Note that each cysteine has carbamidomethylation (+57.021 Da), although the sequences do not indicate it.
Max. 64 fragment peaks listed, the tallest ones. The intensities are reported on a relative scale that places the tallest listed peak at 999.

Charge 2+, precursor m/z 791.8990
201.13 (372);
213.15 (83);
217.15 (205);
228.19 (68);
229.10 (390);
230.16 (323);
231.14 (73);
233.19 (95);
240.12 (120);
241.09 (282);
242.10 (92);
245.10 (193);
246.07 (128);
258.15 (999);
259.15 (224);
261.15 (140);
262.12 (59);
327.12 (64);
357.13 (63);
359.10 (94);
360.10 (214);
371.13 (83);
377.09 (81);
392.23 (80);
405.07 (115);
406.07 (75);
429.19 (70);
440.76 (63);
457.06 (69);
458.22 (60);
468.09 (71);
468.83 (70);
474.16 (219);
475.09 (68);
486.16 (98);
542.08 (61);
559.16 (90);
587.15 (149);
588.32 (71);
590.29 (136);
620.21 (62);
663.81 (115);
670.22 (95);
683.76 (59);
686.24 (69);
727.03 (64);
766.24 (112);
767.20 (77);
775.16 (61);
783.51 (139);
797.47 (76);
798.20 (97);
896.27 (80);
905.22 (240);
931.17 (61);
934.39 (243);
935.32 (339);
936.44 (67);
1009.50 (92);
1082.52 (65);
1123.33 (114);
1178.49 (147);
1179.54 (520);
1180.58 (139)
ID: WAFPFPAFATWNK, good, 90%
Bonds covered: 5 of 12
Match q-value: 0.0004
Species: Bacillus subtilis
Stretches of unproven order: W1-A2, P4-F5, P6-A7, F8-W11, N12-K13
Explained peaks: b2 (258.15) | y8 (934.39) | a4 (474.16) | y10 (1178.49) | y2 (261.15) | b2-H2O (240.12) | b3 (405.07) | y6 (766.24) | a3 (377.09) | y3-H2O (429.19)

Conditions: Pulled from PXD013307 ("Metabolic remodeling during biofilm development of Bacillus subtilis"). Species of origin: Bacillus subtilis subsp. subtilis NCIB 3610 = ATCC 6051 = DSM 10. Sample conditions: strain: NCIB 3610; material: pellicle biofilm cells; time: 32 h. Digestion: trypsin. The spectra were recorded with HCD fragmentation. Fragment m/z values are accurate only to about 0.5.